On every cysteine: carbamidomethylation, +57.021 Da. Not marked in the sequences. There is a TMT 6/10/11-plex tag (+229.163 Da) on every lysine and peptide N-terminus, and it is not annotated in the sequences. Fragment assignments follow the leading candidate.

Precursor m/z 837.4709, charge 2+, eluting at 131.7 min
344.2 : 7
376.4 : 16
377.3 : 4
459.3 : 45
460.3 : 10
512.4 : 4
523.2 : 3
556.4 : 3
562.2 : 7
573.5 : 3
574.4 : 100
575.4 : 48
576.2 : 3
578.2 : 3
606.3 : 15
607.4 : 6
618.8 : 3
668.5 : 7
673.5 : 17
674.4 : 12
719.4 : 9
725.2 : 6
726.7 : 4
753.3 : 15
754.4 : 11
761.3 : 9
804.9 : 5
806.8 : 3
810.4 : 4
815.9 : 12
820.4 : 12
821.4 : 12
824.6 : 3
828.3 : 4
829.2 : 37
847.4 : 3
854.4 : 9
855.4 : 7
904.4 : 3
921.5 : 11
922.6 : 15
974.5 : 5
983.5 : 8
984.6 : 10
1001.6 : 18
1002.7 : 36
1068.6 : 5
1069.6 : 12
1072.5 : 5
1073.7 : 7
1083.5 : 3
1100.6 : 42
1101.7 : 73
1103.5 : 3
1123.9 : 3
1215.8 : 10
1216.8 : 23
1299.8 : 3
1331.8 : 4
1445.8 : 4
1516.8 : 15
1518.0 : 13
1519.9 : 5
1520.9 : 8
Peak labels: b(1) = 344.2 | y(1) = 376.4 | y(1) M+1 = 377.3 | b(2) = 459.3 | b(2) M+1 = 460.3 | y(3)-H2O = 556.4 | y(3) = 574.4 | y(3) M+1 = 575.4 | a(3) = 578.2 | b(3) = 606.3 | b(3) M+1 = 607.4 | y(4) = 673.5 | b(4) = 753.3 | y(5) = 820.4 | b(5) = 854.4 | y(6)-NH3 = 904.4 | y(6) = 921.5 | b(6)-H2O = 983.5 | b(6)-NH3 = 984.6 | b(6) = 1001.6 | y(7) = 1068.6 | a(7) = 1072.5 | b(7)-NH3 = 1083.5 | b(7) = 1100.6 | y(8) = 1215.8
Suggested sequence: NDFFTFVPTK [99%]
Formula: C75[13C]8H122N14[15N]2O20
Error: +2.5 ppm
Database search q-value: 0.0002
Protein match: Peptide-N-asparagine amidase (PAPYR_2577, A0ABQ8UPM8)
Neutral mass: 1672.927 Da

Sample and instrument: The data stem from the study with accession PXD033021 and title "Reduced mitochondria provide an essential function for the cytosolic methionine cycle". In terms of species, the sample is from Paratrimastix pyriformis. Conditions of this sample: material: cells; tmt channels: differential centrifugation subcellular fractions (LOPIT). Digestion protease: trypsin. Instrument: Orbitrap Fusion (fragmentation by CID). Fragment masses are of low resolution, good to about 0.5 m/z.